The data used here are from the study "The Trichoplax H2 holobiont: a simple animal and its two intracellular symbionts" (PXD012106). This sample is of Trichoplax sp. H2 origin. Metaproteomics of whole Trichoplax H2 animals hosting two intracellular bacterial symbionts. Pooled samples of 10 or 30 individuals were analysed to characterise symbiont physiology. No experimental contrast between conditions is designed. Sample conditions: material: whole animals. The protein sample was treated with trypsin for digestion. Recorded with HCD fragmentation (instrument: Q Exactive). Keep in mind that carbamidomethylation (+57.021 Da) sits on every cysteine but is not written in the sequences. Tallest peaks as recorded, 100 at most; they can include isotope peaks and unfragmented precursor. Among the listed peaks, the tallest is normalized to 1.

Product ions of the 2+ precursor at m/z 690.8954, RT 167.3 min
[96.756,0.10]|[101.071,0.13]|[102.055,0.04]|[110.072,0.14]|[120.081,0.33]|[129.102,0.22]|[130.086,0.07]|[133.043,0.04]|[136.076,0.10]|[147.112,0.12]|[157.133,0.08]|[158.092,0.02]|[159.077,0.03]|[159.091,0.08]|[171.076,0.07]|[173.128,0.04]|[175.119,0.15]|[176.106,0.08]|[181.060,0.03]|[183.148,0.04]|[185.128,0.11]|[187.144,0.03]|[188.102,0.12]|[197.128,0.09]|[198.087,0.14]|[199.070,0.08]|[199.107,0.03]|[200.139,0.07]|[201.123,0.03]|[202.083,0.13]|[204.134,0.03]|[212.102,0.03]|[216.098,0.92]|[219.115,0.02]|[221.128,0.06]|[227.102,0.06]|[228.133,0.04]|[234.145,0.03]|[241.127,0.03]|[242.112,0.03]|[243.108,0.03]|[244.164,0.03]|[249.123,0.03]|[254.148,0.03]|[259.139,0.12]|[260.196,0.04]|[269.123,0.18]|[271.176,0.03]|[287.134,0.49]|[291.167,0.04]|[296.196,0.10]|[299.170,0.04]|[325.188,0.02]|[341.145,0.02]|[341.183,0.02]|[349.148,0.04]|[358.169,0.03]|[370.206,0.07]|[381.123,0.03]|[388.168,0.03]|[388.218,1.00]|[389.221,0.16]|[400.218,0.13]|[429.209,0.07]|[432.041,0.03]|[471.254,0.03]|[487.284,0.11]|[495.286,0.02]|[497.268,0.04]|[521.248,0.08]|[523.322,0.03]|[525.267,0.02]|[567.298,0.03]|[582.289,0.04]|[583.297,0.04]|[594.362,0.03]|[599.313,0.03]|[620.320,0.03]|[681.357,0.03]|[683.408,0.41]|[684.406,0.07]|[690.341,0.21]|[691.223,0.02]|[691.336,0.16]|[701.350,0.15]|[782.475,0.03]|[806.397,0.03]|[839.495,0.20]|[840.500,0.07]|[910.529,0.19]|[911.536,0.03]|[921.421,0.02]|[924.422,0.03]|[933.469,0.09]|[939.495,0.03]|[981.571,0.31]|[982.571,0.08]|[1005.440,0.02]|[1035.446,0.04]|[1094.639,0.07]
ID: NTAIAAGVPVVPGSK (high)
PTMs: none | Molecular formula: C61H105N17O19 | Calculated monoisotopic mass: 1379.7773 Da | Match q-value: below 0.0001 | Protein match: Pyruvate carboxylase (TRIADDRAFT_30016, B3S6F2)
Marked peaks: y1-H2O at 129.10; y1-NH3 at 130.09; y1 at 147.11; internal-AI-CO at 157.13; internal-AI at 185.13; a2 at 188.10; internal-VP at 197.13; b2-H2O at 198.09; b2-NH3 at 199.07; b2 at 216.10; internal-AGV at 228.13; y2 at 234.15; internal-PGS at 242.11; internal-GVP at 254.15; a3 at 259.14; b3-H2O at 269.12; b3 at 287.13; y3 at 291.17; internal-VPV at 296.20; internal-AAGV at 299.17; internal-AGVP at 325.19; internal-VPGS at 341.18; y4-H2O at 370.21; y4 at 388.22; y4+i at 389.22; b4 at 400.22; b5 at 471.25; y5 at 487.28; b6-NH3 at 525.27; b7-NH3 at 582.29; b7 at 599.31; b8-NH3 at 681.36; y7 at 683.41; y7+i at 684.41; y8 at 782.48; y9 at 839.50; y9+i at 840.50; y10 at 910.53; y10+i at 911.54; y11 at 981.57; y11+i at 982.57